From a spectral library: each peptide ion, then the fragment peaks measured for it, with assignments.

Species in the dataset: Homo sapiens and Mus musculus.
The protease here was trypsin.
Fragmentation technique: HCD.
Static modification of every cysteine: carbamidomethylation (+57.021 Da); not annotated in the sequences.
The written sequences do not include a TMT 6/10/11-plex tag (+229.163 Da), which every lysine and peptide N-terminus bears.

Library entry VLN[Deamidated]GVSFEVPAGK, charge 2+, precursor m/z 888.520
110.071 (17)
120.081 (4) = imm F
136.075 (5)
173.149 (4)
175.118 (5)
175.156 (4)
176.159 (4)
178.303 (3)
188.159 (5)
223.155 (3)
230.170 (83) = whole tag
248.180 (8)
251.149 (3)
301.243 (22) = a1
329.238 (37) = b1
343.253 (9)
364.149 (4) = SFE internal
376.275 (23) = y1
414.325 (4) = a2
426.724 (3)
433.297 (23) = y2
442.322 (15) = b2
456.279 (4)
480.312 (7)
490.751 (3)
504.334 (5) = y3
523.322 (3)
539.337 (9) = b3-H2O
557.349 (52) = b3
557.450 (3)
594.291 (4)
601.386 (100) = y4
604.849 (3)
614.369 (20) = b4
622.301 (5)
638.404 (7)
685.443 (15) = a5
700.454 (16) = y5
713.437 (23) = b5
753.428 (3)
766.358 (3)
782.465 (4) = b6-H2O
800.471 (11) = b6
829.490 (8) = y6
879.496 (5)
900.499 (5)
918.405 (4)
929.530 (6) = b7-H2O
936.425 (4)
947.532 (11) = b7
976.562 (5) = y7
1000.408 (4)
1048.580 (4) = a8
1049.518 (6)
1063.596 (14) = y8
1076.578 (38) = b8
1120.546 (4)
1147.665 (3)
1175.645 (22) = b9
1219.680 (12) = y10
1299.673 (4)
1334.697 (5) = y11
1447.794 (6) = y12
1618.894 (6)
ID confidence: confident, 99%

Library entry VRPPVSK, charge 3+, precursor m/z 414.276
110.071 (53)
120.080 (12)
136.075 (17)
175.118 (12)
176.159 (5)
188.159 (8)
193.096 (8)
230.169 (100) = whole tag
243.173 (5) = b2++
248.179 (10)
249.155 (7)
257.170 (10)
273.211 (15)
283.186 (27) = b3-NH3++
301.206 (39)
301.244 (4) = a1
315.258 (16)
316.216 (4)
329.237 (10) = b1
330.222 (7)
334.163 (9)
343.253 (37)
344.212 (15)
354.677 (12)
358.227 (7)
375.762 (9)
376.274 (68) = y1
378.743 (7) = y5++
386.295 (15)
388.238 (7)
400.274 (10)
403.535 (7)
440.316 (4)
442.280 (29)
443.224 (10)
443.312 (10)
445.260 (4)
463.306 (57) = y2
468.312 (69) = b2-NH3
471.311 (12)
473.255 (7)
475.342 (10)
480.920 (9)
489.359 (5)
497.302 (5)
506.328 (8)
513.334 (8)
525.296 (7)
533.333 (4)
533.833 (6)
541.846 (18)
542.347 (38)
562.375 (11) = y3
586.276 (5)
600.362 (5)
603.398 (8)
606.339 (5)
607.343 (6)
627.403 (6)
659.428 (15) = y4
756.478 (13) = y5
926.558 (8)
930.570 (4)
932.573 (5)
ID confidence: confident, 99%

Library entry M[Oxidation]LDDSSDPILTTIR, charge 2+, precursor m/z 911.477
110.071 (4)
149.300 (4)
158.092 (4) = y1-NH3
175.118 (32) = y1
188.159 (4)
230.170 (50) = whole tag
257.160 (4)
274.187 (7)
284.124 (4)
285.212 (7)
298.178 (5)
308.169 (4)
313.208 (11)
318.181 (4)
365.238 (10)
372.280 (4)
376.274 (7)
377.202 (4) = b1
393.234 (29)
421.256 (20)
426.294 (4)
490.295 (4) = b2
512.307 (5)
540.302 (21)
541.312 (24) = b3-CH4SO
591.361 (14)
597.325 (4)
613.355 (4)
641.348 (18)
656.344 (21) = b4-CH4SO
684.391 (19)
710.375 (4)
711.389 (4)
728.420 (10)
785.434 (13)
786.443 (13)
796.496 (4) = y7-NH3
813.517 (100) = y7
825.394 (6)
844.442 (10)
857.455 (5)
870.456 (8)
873.444 (5)
875.341 (4)
879.475 (92) = precursor-CH4SO++
897.476 (4)
914.484 (7)
915.477 (8)
927.420 (4)
945.435 (55) = b7-CH4SO
1009.430 (10) = b7
1029.514 (10)
1030.510 (14)
1102.607 (14) = y10
1155.586 (6)
1217.629 (11) = y11
1332.644 (9) = b10
1445.740 (5) = y13
1599.826 (5)
1600.818 (9)
1601.853 (4)
1602.852 (6)
1603.827 (6)
1664.844 (4)
ID confidence: confident, 99%